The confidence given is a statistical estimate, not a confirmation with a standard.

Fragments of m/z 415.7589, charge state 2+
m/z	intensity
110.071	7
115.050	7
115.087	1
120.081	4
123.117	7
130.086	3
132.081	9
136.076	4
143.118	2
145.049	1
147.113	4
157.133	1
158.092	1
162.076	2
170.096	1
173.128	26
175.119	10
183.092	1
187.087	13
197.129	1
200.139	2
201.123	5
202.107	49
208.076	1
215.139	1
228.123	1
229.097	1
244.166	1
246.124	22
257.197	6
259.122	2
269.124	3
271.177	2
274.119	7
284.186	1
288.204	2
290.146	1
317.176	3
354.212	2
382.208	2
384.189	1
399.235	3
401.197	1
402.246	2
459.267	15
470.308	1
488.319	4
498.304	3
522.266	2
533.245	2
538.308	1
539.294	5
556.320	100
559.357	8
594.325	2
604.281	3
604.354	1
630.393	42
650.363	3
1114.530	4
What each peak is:
| m/z | ion |
|---|---|
| 175.119 | y1 +R |
| 288.204 | y2 +I |
| 488.319 | y4 +TV |
| 559.357 | y5 +A |
| 630.393 | y6 +A |
| 201.123 | b2 +SI |
| 158.092 | y1-17 |
| 271.177 | y2-17 |
| 470.308 | y4-18 |
| 173.128 | a2 |
| 244.166 | a3 |
Putative peptide: SIAATVIR
Probability correct: 99%
Alternatives: none
Modified residues: none | Formula: C36H67N11O11 | Theoretical neutral mass: 829.5022 Da | Mass error: +1.3 ppm | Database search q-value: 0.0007 | Neutral mass: 829.503 Da | Residues the ladder does not order: S1-I2, T5-V6

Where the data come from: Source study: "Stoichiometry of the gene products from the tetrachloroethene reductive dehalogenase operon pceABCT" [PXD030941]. Digestion was done with trypsin. For these measurements the instrument was Orbitrap Exploris 480.